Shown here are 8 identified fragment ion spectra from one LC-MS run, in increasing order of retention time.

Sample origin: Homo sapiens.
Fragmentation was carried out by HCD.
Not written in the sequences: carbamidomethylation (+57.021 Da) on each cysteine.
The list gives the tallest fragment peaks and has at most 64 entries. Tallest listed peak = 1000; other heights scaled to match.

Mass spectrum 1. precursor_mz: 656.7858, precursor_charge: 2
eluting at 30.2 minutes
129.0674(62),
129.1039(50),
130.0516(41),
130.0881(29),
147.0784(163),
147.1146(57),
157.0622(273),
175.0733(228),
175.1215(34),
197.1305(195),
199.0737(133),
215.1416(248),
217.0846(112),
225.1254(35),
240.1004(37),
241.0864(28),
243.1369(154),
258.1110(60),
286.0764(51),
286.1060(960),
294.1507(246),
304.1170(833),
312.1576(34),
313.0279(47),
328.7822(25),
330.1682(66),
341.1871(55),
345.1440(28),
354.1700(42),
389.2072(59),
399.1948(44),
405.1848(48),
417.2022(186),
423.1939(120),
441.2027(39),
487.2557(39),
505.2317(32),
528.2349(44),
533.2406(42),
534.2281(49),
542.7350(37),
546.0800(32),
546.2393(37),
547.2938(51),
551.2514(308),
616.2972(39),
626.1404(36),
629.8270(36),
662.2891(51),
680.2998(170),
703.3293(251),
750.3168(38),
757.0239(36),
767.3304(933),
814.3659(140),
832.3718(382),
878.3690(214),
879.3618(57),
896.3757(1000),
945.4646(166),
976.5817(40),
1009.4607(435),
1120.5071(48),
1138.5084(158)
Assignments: y1 +K at 147.1146, y2 +M[Oxidation] at 294.1507, y3 +E at 423.1939, y4 +Q at 551.2514, y5 +E at 680.2998, y6 +S at 767.3304, y7 +E at 896.3757, y8 +I at 1009.4607, y8++ at 505.2317, y9 +E at 1138.5084, b2 +SS at 175.0733, b3 +E at 304.1170, b4 +I at 417.2022, b5 +E at 546.2393, y1-H2O at 129.1039, y1-NH3 at 130.0881, y3-H2O at 405.1848, y4-CH4SO at 487.2557, y4-H2O at 533.2406, y4-NH3 at 534.2281, y5-CH4SO at 616.2972, y5-H2O at 662.2891, y6-CH4SO at 703.3293, y7-CH4SO at 832.3718, y7-H2O at 878.3690, y8-CH4SO at 945.4646, b2-H2O at 157.0622, b3-H2O at 286.1060, b4-H2O at 399.1948, b5-H2O at 528.2349, a2 at 147.0784, a4 at 389.2072, SE-H2O internal at 199.0737, EI-CO internal at 215.1416, SE internal at 217.0846, EI-H2O internal at 225.1254, EQ-H2O internal at 240.1004, EI internal at 243.1369, EQ internal at 258.1110, SEI-H2O internal at 312.1576, SEI internal at 330.1682, SEQ internal at 345.1440
First choice: SSEIESEQEM[Oxidation]K (99%)

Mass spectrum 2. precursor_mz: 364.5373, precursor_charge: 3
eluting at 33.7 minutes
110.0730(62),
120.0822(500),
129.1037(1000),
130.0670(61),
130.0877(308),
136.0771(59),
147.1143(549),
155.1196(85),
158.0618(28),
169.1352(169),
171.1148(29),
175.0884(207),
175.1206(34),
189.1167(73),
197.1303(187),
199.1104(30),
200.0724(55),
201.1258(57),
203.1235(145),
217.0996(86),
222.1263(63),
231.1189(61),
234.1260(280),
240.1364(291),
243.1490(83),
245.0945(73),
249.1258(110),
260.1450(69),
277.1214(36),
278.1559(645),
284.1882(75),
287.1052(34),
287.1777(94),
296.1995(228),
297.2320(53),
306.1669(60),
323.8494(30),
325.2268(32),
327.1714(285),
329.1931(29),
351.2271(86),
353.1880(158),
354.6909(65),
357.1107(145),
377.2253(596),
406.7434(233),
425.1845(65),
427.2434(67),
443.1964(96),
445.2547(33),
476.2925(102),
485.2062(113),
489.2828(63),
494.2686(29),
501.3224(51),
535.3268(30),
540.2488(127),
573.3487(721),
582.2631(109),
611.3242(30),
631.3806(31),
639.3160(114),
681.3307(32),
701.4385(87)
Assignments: y1 +K at 147.1143, y2 +M at 278.1559, y3 +V at 377.2253, y3++ at 189.1167, y4 +V at 476.2925, y5 +P at 573.3487, y5++ at 287.1777, y6 +K at 701.4385, y6++ at 351.2271, y8++ +FE at 489.2828, y1-H2O at 129.1037, y1-NH3 at 130.0877, y2-H2O at 260.1450, y7-H2O++ at 406.7434, b2-NH3 at 245.0945, a2 at 234.1260, PV-CO internal at 169.1352, PV internal at 197.1303, VM-CO internal at 203.1235, VM internal at 231.1189, FE-CO internal at 249.1258, FE internal at 277.1214, PVV internal at 296.1995, KPV internal at 325.2268, PVVM internal at 427.2434, immonium F at 120.0822
First choice: NFEKPVVMK (99%)

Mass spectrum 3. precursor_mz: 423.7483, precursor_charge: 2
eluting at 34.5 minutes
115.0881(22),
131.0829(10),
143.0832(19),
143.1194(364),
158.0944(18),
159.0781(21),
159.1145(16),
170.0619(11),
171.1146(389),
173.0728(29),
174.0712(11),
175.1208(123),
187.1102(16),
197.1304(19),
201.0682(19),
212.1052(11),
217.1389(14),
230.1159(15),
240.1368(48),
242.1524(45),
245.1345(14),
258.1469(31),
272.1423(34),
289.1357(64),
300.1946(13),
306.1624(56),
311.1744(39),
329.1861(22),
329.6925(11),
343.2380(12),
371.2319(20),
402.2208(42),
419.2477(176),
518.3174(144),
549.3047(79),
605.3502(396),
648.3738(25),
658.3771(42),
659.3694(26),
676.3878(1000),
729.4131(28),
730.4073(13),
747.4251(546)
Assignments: y1 +R at 175.1208, y2 +M at 306.1624, y3 +I at 419.2477, y4 +V at 518.3174, y5 +S at 605.3502, y6 +A at 676.3878, y7 +A at 747.4251, b2 +VA at 171.1146, b3 +A at 242.1524, b4 +S at 329.1861, y1-NH3 at 158.0944, y2-NH3 at 289.1357, y3-NH3 at 402.2208, y6-H2O at 658.3771, y6-H2O++ at 329.6925, y7-H2O at 729.4131, b4-H2O at 311.1744, a2 at 143.1194, AA-CO internal at 115.0881, AS-CO internal at 131.0829, AA internal at 143.0832, AS internal at 159.0781, SV-CO internal at 159.1145, SV internal at 187.1102, AAS-H2O internal at 212.1052, IM-CO internal at 217.1389, AAS internal at 230.1159, ASV-H2O internal at 240.1368, IM internal at 245.1345, ASV internal at 258.1469, SVI internal at 300.1946, ASVI internal at 371.2319
First choice: VAASVIMR (99%)

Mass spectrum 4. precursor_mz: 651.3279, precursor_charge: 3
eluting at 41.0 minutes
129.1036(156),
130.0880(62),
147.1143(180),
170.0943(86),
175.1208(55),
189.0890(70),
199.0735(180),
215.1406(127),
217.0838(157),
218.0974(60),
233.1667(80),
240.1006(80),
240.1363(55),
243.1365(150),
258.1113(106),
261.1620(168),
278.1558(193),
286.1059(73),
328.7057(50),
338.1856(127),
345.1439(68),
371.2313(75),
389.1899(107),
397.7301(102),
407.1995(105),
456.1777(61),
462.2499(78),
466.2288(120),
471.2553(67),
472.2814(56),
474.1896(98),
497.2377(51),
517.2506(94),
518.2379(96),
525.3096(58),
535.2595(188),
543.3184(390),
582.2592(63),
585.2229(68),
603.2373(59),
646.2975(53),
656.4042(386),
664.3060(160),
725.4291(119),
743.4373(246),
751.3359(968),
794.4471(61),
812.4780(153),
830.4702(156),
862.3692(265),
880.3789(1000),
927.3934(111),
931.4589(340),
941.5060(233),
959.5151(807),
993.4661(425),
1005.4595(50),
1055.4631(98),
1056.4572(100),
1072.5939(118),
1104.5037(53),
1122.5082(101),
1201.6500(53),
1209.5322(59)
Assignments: y1 +K at 147.1143, y2 +M at 278.1558, y3 +E at 407.1995, y4 +Q at 535.2595, y5 +E at 664.3060, y6 +S at 751.3359, y7 +E at 880.3789, y8 +I at 993.4661, y8++ at 497.2377, y9 +E at 1122.5082, y10 +S at 1209.5322, b3 +KEI at 371.2313, b4 +T at 472.2814, b5 +A at 543.3184, b6 +L at 656.4042, b6++ at 328.7057, b7 +S at 743.4373, b8 +S at 830.4702, b9 +E at 959.5151, b10 +I at 1072.5939, b11 +E at 1201.6500, y1-H2O at 129.1036, y1-NH3 at 130.0880, y3-H2O at 389.1899, y4-H2O at 517.2506, y4-NH3 at 518.2379, y5-H2O at 646.2975, y7-H2O at 862.3692, y9-H2O at 1104.5037, b2-H2O at 240.1363, b5-H2O at 525.3096, b7-H2O at 725.4291, b9-H2O at 941.5060, b9-H2O++ at 471.2553, SE-CO internal at 189.0890, SE-H2O internal at 199.0735, IT internal at 215.1406, SE internal at 217.0838, EQ-H2O internal at 240.1006, EI internal at 243.1365, EQ internal at 258.1113, SEQ internal at 345.1439, ESEQ internal at 474.1896
First choice: KEITALSSEIESEQEMK (99%)

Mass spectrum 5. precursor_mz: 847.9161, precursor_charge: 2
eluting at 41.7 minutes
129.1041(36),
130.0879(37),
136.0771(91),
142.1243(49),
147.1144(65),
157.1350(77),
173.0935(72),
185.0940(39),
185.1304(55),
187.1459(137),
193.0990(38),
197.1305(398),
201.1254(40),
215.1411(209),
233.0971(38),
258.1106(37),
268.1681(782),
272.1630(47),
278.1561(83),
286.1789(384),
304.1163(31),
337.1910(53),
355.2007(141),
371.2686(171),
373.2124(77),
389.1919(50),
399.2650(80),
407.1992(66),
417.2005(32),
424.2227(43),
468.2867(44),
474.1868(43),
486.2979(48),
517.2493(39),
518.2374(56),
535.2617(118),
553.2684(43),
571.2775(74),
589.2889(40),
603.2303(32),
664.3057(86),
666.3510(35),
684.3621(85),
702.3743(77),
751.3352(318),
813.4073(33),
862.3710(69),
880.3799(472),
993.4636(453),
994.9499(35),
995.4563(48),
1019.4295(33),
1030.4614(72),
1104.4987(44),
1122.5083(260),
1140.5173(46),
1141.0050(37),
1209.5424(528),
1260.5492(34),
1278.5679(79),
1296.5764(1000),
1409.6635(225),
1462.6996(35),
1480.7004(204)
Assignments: y1 +K at 147.1144, y2 +M at 278.1561, y3 +E at 407.1992, y4 +Q at 535.2617, y5 +E at 664.3057, y6 +S at 751.3352, y7 +E at 880.3799, y8 +I at 993.4636, y9 +E at 1122.5083, y10 +S at 1209.5424, y11 +S at 1296.5764, y12 +L at 1409.6635, y13 +A at 1480.7004, b2 +IT at 215.1411, b3 +A at 286.1789, b4 +L at 399.2650, b5 +S at 486.2979, b7 +SE at 702.3743, y1-H2O at 129.1041, y1-NH3 at 130.0879, y3-H2O at 389.1919, y4-H2O at 517.2493, y4-NH3 at 518.2374, y7-H2O at 862.3710, y9-H2O at 1104.4987, y11-H2O at 1278.5679, y13-H2O at 1462.6996, b2-H2O at 197.1305, b3-H2O at 268.1681, b5-H2O at 468.2867, b7-H2O at 684.3621, a2 at 187.1459, a4 at 371.2686, AL-CO internal at 157.1350, TA internal at 173.0935, AL internal at 185.1304, LS internal at 201.1254, EQ internal at 258.1106, ALS internal at 272.1630, SSE internal at 304.1163, TALS internal at 373.2124, LSSE internal at 417.2005, ESEQ internal at 474.1868
First choice: ITALSSEIESEQEMK (99%)

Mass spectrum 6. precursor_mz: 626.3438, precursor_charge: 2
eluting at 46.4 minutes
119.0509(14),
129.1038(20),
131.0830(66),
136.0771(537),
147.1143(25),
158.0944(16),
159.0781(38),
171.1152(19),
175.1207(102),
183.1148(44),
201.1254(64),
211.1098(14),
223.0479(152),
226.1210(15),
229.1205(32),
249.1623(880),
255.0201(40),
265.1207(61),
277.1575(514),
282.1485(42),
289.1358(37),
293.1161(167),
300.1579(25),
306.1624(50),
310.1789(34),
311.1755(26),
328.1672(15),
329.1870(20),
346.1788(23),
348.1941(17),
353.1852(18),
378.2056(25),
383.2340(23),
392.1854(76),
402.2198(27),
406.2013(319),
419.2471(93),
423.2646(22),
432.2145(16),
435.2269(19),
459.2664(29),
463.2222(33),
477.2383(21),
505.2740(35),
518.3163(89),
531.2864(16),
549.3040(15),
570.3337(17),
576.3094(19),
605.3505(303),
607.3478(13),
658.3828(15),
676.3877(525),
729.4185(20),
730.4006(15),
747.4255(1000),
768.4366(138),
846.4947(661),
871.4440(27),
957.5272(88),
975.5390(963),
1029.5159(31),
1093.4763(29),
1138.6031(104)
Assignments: y1 +R at 175.1207, y2 +M at 306.1624, y3 +I at 419.2471, y4 +V at 518.3163, y5 +S at 605.3505, y6 +A at 676.3877, y7 +A at 747.4255, y8 +V at 846.4947, y9 +E at 975.5390, y10 +Y at 1138.6031, b2 +LY at 277.1575, b3 +E at 406.2013, b4 +V at 505.2740, b5 +A at 576.3094, y1-NH3 at 158.0944, y2-NH3 at 289.1358, y3-NH3 at 402.2198, y6-H2O at 658.3828, y7-H2O at 729.4185, y7-NH3 at 730.4006, y9-H2O at 957.5272, a2 at 249.1623, a3 at 378.2056, AS-CO internal at 131.0830, AS internal at 159.0781, VA internal at 171.1152, EV-CO internal at 201.1254, EV-H2O internal at 211.1098, EV internal at 229.1205, YE-CO internal at 265.1207, EVA-H2O internal at 282.1485, YE internal at 293.1161, EVA internal at 300.1579, VAAS internal at 329.1870, YEV internal at 392.1854, YEVA internal at 463.2222, immonium Y at 136.0771
First choice: LYEVAASVIMR (99%)

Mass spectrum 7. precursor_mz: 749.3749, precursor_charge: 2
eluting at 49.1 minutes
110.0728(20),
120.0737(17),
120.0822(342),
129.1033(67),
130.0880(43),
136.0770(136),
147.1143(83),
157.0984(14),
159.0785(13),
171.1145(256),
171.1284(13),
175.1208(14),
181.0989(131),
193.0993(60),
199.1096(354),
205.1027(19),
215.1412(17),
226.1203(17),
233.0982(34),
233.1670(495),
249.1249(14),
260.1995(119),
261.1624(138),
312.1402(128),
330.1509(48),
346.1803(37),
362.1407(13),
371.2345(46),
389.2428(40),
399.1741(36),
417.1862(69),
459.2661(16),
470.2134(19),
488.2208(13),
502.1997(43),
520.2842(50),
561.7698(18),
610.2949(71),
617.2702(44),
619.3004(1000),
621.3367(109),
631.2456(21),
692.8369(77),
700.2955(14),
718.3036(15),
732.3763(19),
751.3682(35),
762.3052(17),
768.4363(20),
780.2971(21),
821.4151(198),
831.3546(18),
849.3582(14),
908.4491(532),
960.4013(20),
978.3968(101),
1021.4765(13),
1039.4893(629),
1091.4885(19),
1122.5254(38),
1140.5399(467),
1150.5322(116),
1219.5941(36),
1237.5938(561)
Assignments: y1 +K at 147.1143, y2 +L at 260.1995, y3 +E at 389.2428, y4 +M at 520.2842, y5 +T at 621.3367, y7 +AE at 821.4151, y8 +S at 908.4491, y9 +M at 1039.4893, y10 +T at 1140.5399, y11 +P at 1237.5938, y11++ at 619.3004, y12++ +F at 692.8369, b2 +LF at 261.1624, b4 +PT at 459.2661, y1-H2O at 129.1033, y1-NH3 at 130.0880, y3-H2O at 371.2345, y9-H2O at 1021.4765, y10-H2O at 1122.5254, y10-H2O++ at 561.7698, y11-H2O++ at 610.2949, a2 at 233.1670, SA internal at 159.0785, PT-CO internal at 171.1145, PT-H2O internal at 181.0989, PT internal at 199.1096, TM-CO internal at 205.1027, TM internal at 233.0982, PTM-H2O internal at 312.1402, PTM internal at 330.1509, FPT internal at 346.1803, ETM internal at 362.1407, PTMS internal at 417.1862, PTMSA internal at 488.2208, PTMSAE internal at 617.2702, immonium F at 120.0822
First choice: LFPTMSAETMELK (99%)

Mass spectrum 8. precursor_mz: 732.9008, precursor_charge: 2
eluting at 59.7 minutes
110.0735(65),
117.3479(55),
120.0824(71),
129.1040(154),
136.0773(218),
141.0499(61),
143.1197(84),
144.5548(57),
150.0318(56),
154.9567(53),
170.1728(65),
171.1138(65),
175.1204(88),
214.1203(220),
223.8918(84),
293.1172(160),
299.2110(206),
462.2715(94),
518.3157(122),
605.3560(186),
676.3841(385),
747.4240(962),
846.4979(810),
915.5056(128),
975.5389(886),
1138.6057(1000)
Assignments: y1 +R at 175.1204, y4 +VIM at 518.3157, y5 +S at 605.3560, y6 +A at 676.3841, y7 +A at 747.4240, y8 +V at 846.4979, y9 +E at 975.5389, y10 +Y at 1138.6057, b3 +GVG at 214.1203, a2 at 129.1040, GL-CO internal at 143.1197, GL internal at 171.1138, YE internal at 293.1172, immonium Y at 136.0773
First choice: GVGLYEVAASVIMR (99%)